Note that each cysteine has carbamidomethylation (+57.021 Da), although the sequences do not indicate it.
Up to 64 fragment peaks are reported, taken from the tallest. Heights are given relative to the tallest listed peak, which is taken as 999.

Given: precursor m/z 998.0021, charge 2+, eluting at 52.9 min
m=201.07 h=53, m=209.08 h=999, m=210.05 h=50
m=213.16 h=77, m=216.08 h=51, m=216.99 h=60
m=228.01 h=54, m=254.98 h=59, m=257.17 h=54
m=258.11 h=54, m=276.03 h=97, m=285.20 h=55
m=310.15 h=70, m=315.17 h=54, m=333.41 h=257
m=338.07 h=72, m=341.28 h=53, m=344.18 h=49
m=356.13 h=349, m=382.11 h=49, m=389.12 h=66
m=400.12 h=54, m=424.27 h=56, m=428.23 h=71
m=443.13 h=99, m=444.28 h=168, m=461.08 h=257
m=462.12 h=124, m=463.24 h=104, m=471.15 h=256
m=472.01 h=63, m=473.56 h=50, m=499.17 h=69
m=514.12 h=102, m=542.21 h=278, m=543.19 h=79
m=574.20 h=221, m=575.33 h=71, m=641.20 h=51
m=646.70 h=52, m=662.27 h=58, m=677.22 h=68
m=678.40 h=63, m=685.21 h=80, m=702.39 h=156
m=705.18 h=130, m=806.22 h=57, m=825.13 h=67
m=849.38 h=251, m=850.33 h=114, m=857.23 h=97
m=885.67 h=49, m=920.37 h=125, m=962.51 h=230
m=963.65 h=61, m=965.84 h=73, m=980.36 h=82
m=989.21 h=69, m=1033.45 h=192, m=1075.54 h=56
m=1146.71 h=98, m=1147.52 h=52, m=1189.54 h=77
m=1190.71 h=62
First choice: AHFDAYTNLIFQIQGEK
Estimated confidence: almost certain
PTMs: none | Theoretical neutral mass: 1993.9898 Da | Explained intensity: 66% | Bonds covered: 13 of 16 | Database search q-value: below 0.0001 | Protein's organism: Bacillus subtilis | Observed mass: 1993.990 Da
Peak annotations: b_2 at 209.08; y_2-H2O at 258.11; y_2 at 276.03; y_3-H2O at 315.17; b_3-H2O at 338.07; b_3 at 356.13; a_4 at 443.13; y_4-NH3 at 444.28; y_4 at 461.08; b_4 at 471.15; b_4 isotope at 472.01; a_5 at 514.12; b_5 at 542.21; b_5 isotope at 543.19; y_5 at 574.20; y_5 isotope at 575.33; a_6 at 677.22; y_6 at 702.39; b_6 at 705.18; b_7 at 806.22; y_7 at 849.38; y_7 isotope at 850.33; b_8 at 920.37; y_8 at 962.51; y_8 isotope at 963.65; b_9 at 1033.45; y_9 at 1075.54; y_10 at 1189.54; y_10 isotope at 1190.71

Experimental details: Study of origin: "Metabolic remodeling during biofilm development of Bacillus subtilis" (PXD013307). The biological source of the sample is Bacillus subtilis subsp. subtilis NCIB 3610 = ATCC 6051 = DSM 10. Sample conditions: strain: NCIB 3610; material: pellicle biofilm cells; time: 28 h. The enzyme used for digestion was trypsin. MS/MS fragmentation: HCD. Fragment masses are of low resolution, good to about 0.5 m/z.